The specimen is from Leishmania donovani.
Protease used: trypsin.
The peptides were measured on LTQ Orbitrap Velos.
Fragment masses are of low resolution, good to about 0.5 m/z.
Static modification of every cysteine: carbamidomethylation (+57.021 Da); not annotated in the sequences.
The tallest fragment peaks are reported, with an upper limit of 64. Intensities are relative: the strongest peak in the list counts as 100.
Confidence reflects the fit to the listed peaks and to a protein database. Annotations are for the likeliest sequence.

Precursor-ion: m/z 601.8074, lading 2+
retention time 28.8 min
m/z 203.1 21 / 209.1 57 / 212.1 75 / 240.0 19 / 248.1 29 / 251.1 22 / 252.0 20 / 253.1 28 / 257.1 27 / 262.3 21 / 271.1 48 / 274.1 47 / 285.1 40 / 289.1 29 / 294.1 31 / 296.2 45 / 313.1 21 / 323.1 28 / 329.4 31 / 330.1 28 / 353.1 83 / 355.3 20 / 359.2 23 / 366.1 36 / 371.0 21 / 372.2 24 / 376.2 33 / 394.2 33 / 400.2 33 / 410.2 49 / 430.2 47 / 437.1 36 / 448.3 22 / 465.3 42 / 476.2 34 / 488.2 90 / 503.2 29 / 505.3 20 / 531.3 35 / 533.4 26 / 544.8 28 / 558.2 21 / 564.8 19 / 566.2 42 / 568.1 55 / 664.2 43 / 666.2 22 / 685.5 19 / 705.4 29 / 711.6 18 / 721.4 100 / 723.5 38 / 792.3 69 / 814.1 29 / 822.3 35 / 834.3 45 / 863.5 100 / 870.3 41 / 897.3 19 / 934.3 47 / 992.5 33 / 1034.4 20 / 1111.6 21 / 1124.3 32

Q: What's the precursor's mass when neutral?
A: Neutral mass = 2 × (m/z − 1.00728) = 1201.600 Da.

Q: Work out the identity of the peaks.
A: y2 = 248.1; y4 = 476.2; y6 = 664.2; y7 = 721.4; y8 = 792.3; y9 = 863.5; y10 = 934.3; y12++ = 544.8; b2 = 212.1; y3-NH3 = 330.1; b3-H2O = 251.1; b4-NH3 = 323.1; b5-NH3 = 394.2

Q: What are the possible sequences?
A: {"NPGAAAGTSEVTK": "near certain"}